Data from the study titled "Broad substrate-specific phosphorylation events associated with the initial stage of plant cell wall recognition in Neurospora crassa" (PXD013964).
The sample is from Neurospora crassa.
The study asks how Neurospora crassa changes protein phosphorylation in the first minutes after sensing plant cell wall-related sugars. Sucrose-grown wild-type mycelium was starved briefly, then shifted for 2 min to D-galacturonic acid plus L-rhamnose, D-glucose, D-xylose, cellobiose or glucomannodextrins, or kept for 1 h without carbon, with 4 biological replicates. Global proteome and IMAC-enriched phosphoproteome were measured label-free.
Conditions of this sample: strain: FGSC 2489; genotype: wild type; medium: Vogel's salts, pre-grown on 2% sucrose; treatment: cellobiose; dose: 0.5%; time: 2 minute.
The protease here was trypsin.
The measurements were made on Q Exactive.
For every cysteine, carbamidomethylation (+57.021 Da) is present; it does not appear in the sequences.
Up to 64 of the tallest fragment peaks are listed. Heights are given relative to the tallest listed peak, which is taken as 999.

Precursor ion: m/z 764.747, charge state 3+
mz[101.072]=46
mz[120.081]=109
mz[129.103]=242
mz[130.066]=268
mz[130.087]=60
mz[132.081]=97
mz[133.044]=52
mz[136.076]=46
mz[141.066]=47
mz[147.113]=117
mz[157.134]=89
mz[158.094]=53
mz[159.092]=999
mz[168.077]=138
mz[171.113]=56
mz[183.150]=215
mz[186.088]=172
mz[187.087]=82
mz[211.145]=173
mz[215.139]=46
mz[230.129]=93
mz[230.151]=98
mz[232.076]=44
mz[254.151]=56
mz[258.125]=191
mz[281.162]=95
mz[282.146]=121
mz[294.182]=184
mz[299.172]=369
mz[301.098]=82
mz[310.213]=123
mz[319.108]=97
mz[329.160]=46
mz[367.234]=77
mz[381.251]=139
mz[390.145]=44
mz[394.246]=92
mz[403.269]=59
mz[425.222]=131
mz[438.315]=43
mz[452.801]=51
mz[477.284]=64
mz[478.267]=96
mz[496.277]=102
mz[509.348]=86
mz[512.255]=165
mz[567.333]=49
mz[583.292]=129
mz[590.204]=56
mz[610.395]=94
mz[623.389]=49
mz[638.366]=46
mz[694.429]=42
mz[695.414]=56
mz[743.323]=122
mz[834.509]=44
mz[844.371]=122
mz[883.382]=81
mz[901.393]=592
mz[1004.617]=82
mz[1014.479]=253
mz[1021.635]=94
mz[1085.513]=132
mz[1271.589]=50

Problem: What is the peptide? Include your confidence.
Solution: QGIITKPIVAWAIGTCASMFK
Probability correct: 99%

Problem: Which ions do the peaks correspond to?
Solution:
101.072,a1
120.081,F immonium
129.103,y1-H2O
130.087,y1-NH3
133.044,C(cam) immonium
147.113,y1
158.094,a2
159.092,W immonium
168.077,b2-H2O
171.113,internal GI
183.150,internal PI-CO
186.088,b2
211.145,internal PI
215.139,internal IT
230.129,internal AW-CO
230.151,internal TK
232.076,internal CA
258.125,internal AW
281.162,b3-H2O
282.146,b3-NH3
294.182,y2
299.172,b3
301.098,internal GTC-H2O
310.213,internal PIV
319.108,internal GTC
329.160,internal AWA
381.251,internal PIVA
390.145,internal GTCA
394.246,b4-H2O
425.222,y3
496.277,b5-NH3
512.255,y4
567.333,internal PIVAW
583.292,y5
623.389,b6-H2O
638.366,internal PIVAWA
743.323,y6
834.509,b8-NH3
844.371,y7
883.382,y8-H2O
901.393,y8
1004.617,b10-NH3
1014.479,y9
1021.635,b10
1085.513,y10
1271.589,y11

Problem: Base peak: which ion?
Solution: Peak at m/z 159.092, assigned W immonium: the immonium ion of tryptophan.

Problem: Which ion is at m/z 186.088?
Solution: m/z 186.088 = b2; the first 2 residues (QG), charge 1+.